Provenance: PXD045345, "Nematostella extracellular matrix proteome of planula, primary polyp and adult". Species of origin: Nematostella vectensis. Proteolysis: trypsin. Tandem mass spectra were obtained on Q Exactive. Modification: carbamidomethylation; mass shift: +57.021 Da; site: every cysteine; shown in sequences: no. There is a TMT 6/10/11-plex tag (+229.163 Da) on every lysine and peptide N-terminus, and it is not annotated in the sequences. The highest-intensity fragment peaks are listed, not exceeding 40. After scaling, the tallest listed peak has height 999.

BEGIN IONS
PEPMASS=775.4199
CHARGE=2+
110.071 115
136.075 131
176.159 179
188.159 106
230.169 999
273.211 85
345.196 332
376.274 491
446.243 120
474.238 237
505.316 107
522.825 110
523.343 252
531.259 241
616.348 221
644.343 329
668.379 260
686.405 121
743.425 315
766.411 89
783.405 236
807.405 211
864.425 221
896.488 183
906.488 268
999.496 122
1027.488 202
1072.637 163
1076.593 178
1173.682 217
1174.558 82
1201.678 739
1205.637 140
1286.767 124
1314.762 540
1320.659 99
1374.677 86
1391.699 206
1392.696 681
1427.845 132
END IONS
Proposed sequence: DEGLYGYFK - 99%
Chemical formula: C68[13C]8H110N12[15N]2O20; Protein's organism: Nematostella vectensis; Precursor neutral mass: 1548.825 Da; Order not fixed by the main ion series: none
Labelled peaks:
y1	376.274
y2	523.343
y3	686.405
y4	743.425
y5	906.488
y7	1076.593
y8	1205.637
b1	345.196
b2	474.238
b3	531.259
b4	644.343
b5	807.405
b6	864.425
b7	1027.488
b8	1174.558
a2	446.243
a4	616.348
a7	999.496
parent-H2O²⁺	766.411
Imm-Y	136.075
intact tag	230.169